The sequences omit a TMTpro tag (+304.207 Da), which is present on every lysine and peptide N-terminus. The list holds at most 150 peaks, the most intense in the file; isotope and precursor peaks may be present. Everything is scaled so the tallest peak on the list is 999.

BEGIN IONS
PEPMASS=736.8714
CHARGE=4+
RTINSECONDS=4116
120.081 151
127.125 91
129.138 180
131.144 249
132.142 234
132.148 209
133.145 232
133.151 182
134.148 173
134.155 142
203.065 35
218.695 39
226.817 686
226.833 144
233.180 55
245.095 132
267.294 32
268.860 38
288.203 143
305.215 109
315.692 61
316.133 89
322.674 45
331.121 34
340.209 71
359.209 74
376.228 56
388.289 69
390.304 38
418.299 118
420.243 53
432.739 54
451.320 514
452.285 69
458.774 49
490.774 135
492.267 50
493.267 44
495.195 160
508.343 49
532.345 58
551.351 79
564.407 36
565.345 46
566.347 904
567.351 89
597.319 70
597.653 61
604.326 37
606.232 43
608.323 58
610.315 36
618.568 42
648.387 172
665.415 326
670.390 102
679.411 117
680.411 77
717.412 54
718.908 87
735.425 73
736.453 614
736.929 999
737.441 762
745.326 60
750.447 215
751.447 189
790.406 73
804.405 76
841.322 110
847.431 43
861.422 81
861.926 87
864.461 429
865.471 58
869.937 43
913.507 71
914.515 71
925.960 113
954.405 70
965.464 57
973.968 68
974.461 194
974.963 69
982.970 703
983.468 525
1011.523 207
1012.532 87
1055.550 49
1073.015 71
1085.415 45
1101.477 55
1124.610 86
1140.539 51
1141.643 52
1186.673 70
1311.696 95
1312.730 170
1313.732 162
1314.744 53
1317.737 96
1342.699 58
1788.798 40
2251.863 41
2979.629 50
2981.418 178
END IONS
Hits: {"ITESEFLW(diox)QHNQDPM(ox)AVDK": "85%"}
Formula: C117[13C]14H200N28[15N]4O42S
Share of listed intensity explained: 50%
Residues the ladder does not order: T2-E3, S4-E5, Q9-H10, Q12-D13, P14-A16
Explained peaks: 451.320 -> y1, 566.347 -> y2, 665.415 -> y3, 490.774 -> y6²⁺, 418.299 -> b1, 648.387 -> b3, 864.461 -> b5, 1011.523 -> b6, 1124.610 -> b7, 1342.699 -> b8, 804.405 -> b10²⁺, 861.422 -> b11²⁺, 982.970 -> b13²⁺, 1140.539 -> b16²⁺, 458.774 -> y6-CH4SO²⁺, 717.412 -> b4-H2O, 973.968 -> b13-H2O²⁺, 974.461 -> b13-NH3²⁺, 390.304 -> a1, 245.095 -> internal-PM(ox), 316.133 -> internal-PM(ox)A, 495.195 -> internal-HNQD, 120.081 -> imm(F), 305.215 -> whole tag, 127.125 -> reporter, 129.138 -> reporter, 131.144 -> reporter, 132.142 -> reporter, 132.148 -> reporter, 133.145 -> reporter, 133.151 -> reporter, 134.148 -> reporter, 134.155 -> reporter, 567.351 -> y2+i, 861.926 -> b11²⁺+i, 865.471 -> b5+i, 974.963 -> b13-NH3²⁺+i, 983.468 -> b13²⁺+i, 1012.532 -> b6+i

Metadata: The protein sample was treated with trypsin for digestion. The measurements were made on Orbitrap Fusion Lumos.